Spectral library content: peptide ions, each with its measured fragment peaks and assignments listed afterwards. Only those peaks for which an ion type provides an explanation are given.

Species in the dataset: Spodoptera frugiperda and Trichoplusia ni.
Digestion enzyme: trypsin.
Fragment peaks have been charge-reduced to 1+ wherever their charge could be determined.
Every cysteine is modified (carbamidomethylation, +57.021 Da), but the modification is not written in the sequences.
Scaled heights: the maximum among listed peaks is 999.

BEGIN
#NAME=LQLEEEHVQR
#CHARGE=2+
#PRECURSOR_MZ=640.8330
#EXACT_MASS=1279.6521
175.119 ... 134 y1;
214.155 ... 32 a2;
225.124 ... 71 b2-NH3;
242.150 ... 293 b2;
243.133 ... 27 internal LE;
303.174 ... 58 y2;
355.233 ... 43 b3;
402.247 ... 45 y3;
454.714 ... 13 y7-H2O^2;
463.722 ... 16 y7^2;
539.306 ... 132 y4;
575.288 ... 70 y9-H2O^2;
584.293 ... 36 y9^2;
668.347 ... 118 y5;
797.390 ... 228 y6;
879.419 ... 15 b7;
908.418 ... 42 y7-H2O;
926.431 ... 407 y7;
1022.502 ... 12 y8-NH3;
1039.518 ... 999 y8;
1150.553 ... 144 y9-NH3;
1167.572 ... 16 y9
END
Certainty: secure, 99%

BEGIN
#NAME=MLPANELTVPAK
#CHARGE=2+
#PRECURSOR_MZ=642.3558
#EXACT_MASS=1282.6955
129.102 ... 41 y1-H2O;
130.086 ... 46 y1-NH3;
141.102 ... 98 internal PA-CO;
147.113 ... 88 y1;
169.098 ... 174 internal PA;
217.137 ... 484 a2;
218.150 ... 31 y2;
245.132 ... 80 b2;
283.140 ... 95 internal PAN;
315.203 ... 438 y3;
412.186 ... 93 internal PANE;
511.782 ... 38 y10-NH3^2;
515.319 ... 33 y5;
525.265 ... 28 internal PANEL;
626.313 ... 43 internal PANELT;
628.401 ... 81 y6;
871.486 ... 236 y8;
942.526 ... 199 y9;
1039.581 ... 999 y10
END
Certainty: secure, 99%

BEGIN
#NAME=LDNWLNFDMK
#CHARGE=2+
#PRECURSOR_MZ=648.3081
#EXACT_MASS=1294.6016
129.102 ... 153 y1-H2O;
130.086 ... 43 y1-NH3;
147.113 ... 205 y1;
159.092 ... 195 W immonium;
201.124 ... 215 a2;
228.135 ... 39 internal LN;
229.119 ... 375 b2;
230.078 ... 47 internal DN;
262.120 ... 62 internal NF;
273.136 ... 242 internal NW-CO;
278.154 ... 523 y2;
301.130 ... 70 internal NW;
343.162 ... 326 b3;
377.147 ... 63 internal NFD;
393.181 ... 193 y3;
416.156 ... 55 internal DNW;
490.233 ... 66 internal LNFD;
501.246 ... 163 a4;
529.245 ... 49 b4;
540.251 ... 283 y4;
637.268 ... 174 y5-NH3;
639.802 ... 42 precursor-NH3^2;
654.292 ... 803 y5;
767.377 ... 999 y6;
953.449 ... 397 y7;
1050.480 ... 59 y8-NH3;
1067.505 ... 307 y8;
1165.495 ... 75 y9-NH3;
1182.520 ... 526 y9
END
Certainty: secure, 99%